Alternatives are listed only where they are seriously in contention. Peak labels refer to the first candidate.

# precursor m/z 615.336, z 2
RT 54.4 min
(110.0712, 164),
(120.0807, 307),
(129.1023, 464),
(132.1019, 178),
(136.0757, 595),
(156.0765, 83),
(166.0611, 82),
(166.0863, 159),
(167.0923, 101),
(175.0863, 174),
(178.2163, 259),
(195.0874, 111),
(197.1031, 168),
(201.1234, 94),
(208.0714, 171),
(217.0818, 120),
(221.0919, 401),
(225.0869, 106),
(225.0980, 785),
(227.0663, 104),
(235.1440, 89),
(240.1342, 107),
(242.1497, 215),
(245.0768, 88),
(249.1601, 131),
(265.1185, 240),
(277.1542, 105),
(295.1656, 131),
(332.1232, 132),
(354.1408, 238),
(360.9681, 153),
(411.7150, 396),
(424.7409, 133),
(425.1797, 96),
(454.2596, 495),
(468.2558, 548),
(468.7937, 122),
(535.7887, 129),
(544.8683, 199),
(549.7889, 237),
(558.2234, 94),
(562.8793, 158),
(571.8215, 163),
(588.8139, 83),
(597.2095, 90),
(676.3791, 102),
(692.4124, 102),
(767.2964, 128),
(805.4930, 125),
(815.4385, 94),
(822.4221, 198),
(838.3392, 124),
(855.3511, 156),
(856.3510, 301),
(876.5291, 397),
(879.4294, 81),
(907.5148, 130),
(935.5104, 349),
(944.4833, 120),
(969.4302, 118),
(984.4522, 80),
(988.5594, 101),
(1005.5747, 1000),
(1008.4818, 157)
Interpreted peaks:
  132.1019 y(1) +L
  295.1656 y(2) +Y
  692.4124 y(5) +RQI
  805.4930 y(6) +L
  876.5291 y(7) +A
  1005.5747 y(8) +E
  571.8215 y(9)^2 +H
  225.0980 b(2) +SH
  354.1408 b(3) +E
  425.1797 b(4) +A
  822.4221 b(7) +LRQ
  411.7150 b(7)^2
  935.5104 b(8) +I
  468.2558 b(8)^2
  549.7889 b(9)^2 +Y
  277.1542 y(2)-H2O
  197.1031 a(2)
  907.5148 a(8)
  242.1497 internal QI
  110.0712 imm H
  136.0757 imm Y
Suggested sequence: SHEALRQIYL 0.99
Modified residues: none
Formula: C55H88N16O16
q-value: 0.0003
Protein match: Carnitine O-palmitoyltransferase 1, liver isoform (CPT1A, P50416)
Position in protein: 24-33
Taxon: Homo sapiens
Neutral mass: 1228.657 Da
Order not fixed by the main ion series: R6-Q7

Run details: Taxon: Homo sapiens. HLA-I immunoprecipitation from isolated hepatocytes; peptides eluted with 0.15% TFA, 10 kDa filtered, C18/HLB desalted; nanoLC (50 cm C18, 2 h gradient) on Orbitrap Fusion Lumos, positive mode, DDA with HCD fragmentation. Sample conditions: extract: HLA-I bound peptides (immunoprecipitation). Protease: none. MS2 spectra: HCD, acquired on Orbitrap Fusion Lumos.